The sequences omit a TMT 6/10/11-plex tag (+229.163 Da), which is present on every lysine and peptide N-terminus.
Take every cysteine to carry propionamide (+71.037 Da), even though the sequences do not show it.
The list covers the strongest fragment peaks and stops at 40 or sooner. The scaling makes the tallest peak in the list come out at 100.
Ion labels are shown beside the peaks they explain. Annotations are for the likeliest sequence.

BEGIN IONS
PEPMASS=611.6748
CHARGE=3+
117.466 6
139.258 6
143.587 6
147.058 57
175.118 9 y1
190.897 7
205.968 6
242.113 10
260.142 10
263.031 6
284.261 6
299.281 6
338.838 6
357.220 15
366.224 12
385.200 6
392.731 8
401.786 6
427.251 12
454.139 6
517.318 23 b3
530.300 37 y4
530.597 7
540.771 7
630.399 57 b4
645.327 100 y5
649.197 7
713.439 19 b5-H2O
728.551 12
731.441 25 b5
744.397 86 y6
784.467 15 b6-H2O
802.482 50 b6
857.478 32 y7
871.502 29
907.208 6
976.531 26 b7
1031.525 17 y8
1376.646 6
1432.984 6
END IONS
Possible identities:
1. VTSLTACLVN(deam)QNLR - 0.98
Modifications: deamidation on N10
Elemental formula: C75[13C]4H138N21[15N]O25S
Precursor mass error: -0.2 ppm
Explained intensity: 64%
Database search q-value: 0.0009
Source protein: Thy-1 membrane glycoprotein (Thy1, P01831)
Protein positions: 22-35
Species: Mus musculus
Measured neutral mass: 1832.003 Da

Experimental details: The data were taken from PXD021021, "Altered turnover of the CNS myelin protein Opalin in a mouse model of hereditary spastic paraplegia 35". Organism(s): Mus musculus. Sample details: material: brain myelin; mixed conditions: wild type and FA2H knockout at 6, 13 and 17 months. Digested with trypsin. Mass spectrometer used: LTQ Orbitrap Velos. Fragment m/z values are singly charged equivalents where a charge could be assigned, and as recorded otherwise.